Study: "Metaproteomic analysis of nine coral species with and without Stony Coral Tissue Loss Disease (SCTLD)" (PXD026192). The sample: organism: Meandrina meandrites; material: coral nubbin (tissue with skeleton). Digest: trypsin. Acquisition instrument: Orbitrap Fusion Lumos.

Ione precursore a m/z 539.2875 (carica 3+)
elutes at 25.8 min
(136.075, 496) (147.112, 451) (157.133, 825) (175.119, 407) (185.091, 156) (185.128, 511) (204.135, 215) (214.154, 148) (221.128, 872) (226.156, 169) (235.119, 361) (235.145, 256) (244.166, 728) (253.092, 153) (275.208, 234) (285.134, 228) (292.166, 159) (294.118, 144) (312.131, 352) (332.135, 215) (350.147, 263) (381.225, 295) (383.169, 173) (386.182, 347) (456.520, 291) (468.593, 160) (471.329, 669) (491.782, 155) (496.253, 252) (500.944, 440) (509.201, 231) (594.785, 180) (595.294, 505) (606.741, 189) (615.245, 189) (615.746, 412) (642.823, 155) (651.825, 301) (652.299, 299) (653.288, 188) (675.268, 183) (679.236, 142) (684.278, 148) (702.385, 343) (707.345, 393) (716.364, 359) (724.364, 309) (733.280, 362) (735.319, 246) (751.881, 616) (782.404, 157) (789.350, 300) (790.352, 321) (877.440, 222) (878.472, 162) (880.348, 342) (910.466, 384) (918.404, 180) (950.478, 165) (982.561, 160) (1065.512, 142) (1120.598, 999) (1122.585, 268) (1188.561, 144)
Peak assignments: {"1120.598": "b11", "157.133": "a2", "244.166": "y2", "751.881": "y14++", "185.128": "b2", "147.112": "y1", "707.345": "y6-NH3", "910.466": "y8", "716.364": "y13++", "312.131": "int SSH", "724.364": "y6", "381.225": "y3", "350.147": "int DHP", "496.253": "b5", "383.169": "int ASSH", "226.156": "y2-H2O", "294.118": "int SSH-H2O"}
Hits:
* LASSHPISVEVDHPK (99%)
Chemical formula: C71H114N20O23
Mass error: +2.5 ppm
Matched intensity: 36%
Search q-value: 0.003